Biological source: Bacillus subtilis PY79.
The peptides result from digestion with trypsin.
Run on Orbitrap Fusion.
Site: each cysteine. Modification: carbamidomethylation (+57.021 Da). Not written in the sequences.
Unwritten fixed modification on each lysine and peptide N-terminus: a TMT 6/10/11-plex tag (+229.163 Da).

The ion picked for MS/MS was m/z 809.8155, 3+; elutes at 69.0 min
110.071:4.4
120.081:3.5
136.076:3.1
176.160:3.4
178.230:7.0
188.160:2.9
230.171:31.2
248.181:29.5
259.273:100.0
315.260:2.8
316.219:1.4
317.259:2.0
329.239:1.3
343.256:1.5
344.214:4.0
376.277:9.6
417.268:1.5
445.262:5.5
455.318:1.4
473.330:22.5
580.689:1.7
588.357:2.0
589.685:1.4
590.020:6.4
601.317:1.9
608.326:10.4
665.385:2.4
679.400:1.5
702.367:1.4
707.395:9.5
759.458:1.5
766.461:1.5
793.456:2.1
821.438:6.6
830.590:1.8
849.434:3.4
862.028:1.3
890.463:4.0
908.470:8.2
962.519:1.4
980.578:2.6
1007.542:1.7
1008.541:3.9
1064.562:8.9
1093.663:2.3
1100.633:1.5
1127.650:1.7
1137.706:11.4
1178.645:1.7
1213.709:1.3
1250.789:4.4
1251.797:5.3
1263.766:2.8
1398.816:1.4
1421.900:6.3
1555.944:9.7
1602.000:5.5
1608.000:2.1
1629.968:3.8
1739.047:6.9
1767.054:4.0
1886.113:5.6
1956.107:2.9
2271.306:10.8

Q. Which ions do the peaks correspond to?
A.
376.28 → y1 +K
473.33 → y2 +P
830.59 → y3 +K
1137.71 → y6 +GSY
1250.79 → y7 +L
344.21 → b1 +N
445.26 → b2 +T
608.33 → b3 +Y
707.40 → b4 +V
821.44 → b5 +N
908.47 → b6 +S
1007.54 → b7 +V
1064.56 → b8 +G
455.32 → y2-H2O
890.46 → b6-H2O
316.22 → a1
417.27 → a2
679.40 → a4
665.39 → int. GSYK
136.08 → imm(Y)
230.17 → tag ion
1251.80 → y7 isotope

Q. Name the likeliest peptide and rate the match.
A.
1. NTYVNSVGILGSYKPK, probability 0.99

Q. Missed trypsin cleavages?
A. Missed cleavages: none.